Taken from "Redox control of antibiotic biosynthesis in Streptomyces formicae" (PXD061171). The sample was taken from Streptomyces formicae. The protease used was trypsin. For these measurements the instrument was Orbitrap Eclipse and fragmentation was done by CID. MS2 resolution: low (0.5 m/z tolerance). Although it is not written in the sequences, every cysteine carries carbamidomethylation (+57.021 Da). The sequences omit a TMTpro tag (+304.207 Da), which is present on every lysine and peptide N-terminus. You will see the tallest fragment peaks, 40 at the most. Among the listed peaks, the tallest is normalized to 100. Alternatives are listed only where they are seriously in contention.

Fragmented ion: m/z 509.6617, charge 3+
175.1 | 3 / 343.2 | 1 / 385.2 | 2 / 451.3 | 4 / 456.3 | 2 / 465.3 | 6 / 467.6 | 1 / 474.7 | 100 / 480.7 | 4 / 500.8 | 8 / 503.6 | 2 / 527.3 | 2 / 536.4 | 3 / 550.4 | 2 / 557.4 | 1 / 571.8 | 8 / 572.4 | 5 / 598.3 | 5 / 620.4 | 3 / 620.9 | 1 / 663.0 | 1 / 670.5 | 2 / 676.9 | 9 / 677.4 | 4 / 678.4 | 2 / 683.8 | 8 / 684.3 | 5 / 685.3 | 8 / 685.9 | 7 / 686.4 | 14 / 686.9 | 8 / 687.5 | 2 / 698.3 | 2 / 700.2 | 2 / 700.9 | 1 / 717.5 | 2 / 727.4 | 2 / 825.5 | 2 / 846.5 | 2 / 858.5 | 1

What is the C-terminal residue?
Arginine (R)

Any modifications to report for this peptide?
No, nothing to report.

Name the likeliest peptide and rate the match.
RLLLEAAAPLR 99%

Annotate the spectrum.
175.1 y_1 +R; 598.3 y_6; 727.4 y_7 +E; 465.3 b_5++; 500.8 b_6++ +A; 536.4 b_7++ +A; 571.8 b_8++ +A; 620.4 b_9++ +P; 676.9 b_10++ +L; 670.5 b_3-NH3

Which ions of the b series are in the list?
b5, b6, b7, b8, b9 and b10.

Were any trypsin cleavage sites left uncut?
1, namely after R1.

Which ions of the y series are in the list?
y1, y6 and y7.

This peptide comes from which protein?
Putative oxidoreductase (KY5_7111, A0A291QK86), residues 69 to 79.